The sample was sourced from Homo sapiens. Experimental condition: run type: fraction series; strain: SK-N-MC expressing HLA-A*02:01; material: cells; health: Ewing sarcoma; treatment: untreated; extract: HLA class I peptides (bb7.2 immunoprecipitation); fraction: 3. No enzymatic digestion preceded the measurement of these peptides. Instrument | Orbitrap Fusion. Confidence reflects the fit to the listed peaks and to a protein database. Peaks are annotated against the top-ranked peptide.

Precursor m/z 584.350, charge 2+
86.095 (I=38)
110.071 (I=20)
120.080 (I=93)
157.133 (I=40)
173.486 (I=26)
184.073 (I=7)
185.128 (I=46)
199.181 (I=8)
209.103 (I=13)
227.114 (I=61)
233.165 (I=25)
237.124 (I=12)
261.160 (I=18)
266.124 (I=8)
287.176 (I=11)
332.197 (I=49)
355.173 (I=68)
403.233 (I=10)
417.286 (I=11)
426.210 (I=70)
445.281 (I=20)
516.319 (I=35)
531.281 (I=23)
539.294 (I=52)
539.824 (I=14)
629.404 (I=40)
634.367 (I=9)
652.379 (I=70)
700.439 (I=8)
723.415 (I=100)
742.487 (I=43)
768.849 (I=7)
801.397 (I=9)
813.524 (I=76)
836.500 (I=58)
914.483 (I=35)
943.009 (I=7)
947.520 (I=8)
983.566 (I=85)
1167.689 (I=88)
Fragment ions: 86.10: immonium L/I, 110.07: immonium H, 120.08: immonium F, 157.13: a2, 185.13: b2, 209.10: y2-H2O, 227.11: y2, 233.17: internal LF-CO, 261.16: internal LF, 266.12: internal GAH, 332.20: b3, 355.17: y4, 417.29: a4, 426.21: y5, 445.28: b4, 516.32: b5, 539.29: y6, 539.82: b11++, 629.40: b6, 652.38: y7, 723.42: y8, 742.49: b7, 813.52: b8, 836.50: y9, 983.57: y10, 1167.69: precursor
Best hit: ALFLALLAGAHA (high)
Molecular formula: C56H90N14O13 | Calculated monoisotopic mass: 1166.6812 Da | Matched intensity: 87% | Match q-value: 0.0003 | Neutral mass: 1166.685 Da | Stretches of unproven order: A1-L2, G9-A10